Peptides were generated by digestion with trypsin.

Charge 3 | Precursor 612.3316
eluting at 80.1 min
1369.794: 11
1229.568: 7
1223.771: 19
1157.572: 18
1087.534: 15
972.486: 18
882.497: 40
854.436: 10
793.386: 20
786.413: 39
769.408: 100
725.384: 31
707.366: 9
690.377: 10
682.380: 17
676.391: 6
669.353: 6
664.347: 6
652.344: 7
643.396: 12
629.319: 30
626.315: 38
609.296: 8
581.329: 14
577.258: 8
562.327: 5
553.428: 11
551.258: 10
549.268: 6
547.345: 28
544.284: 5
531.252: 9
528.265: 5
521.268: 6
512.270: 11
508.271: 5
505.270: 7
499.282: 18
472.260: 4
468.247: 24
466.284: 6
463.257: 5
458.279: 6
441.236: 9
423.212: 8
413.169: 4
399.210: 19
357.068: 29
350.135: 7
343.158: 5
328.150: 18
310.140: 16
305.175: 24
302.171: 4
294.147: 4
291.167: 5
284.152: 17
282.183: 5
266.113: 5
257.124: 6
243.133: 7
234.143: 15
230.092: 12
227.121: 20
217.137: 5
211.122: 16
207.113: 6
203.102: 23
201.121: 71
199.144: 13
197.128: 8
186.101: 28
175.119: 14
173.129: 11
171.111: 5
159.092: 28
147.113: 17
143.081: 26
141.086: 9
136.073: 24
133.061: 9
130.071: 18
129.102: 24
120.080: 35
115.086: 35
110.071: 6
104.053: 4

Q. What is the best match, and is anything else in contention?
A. EVPETIANVISTLYASK
Match probability: 99%

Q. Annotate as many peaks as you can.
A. 769.41: y7 | 201.12: a2 | 882.50: y8 | 626.32: int PETIAN | 136.07: Imm-Y | 468.25: y4 | 129.10: y1-H2O | 328.15: int PET | 682.38: y6 | 147.11: y1 | 310.14: int PET-H2O | 234.14: y2 | 581.33: y5 | 512.27: int PETIA | 854.44: b8 | 441.24: int PETI | 669.35: b6 | 291.17: y5^2 | 302.17: int IST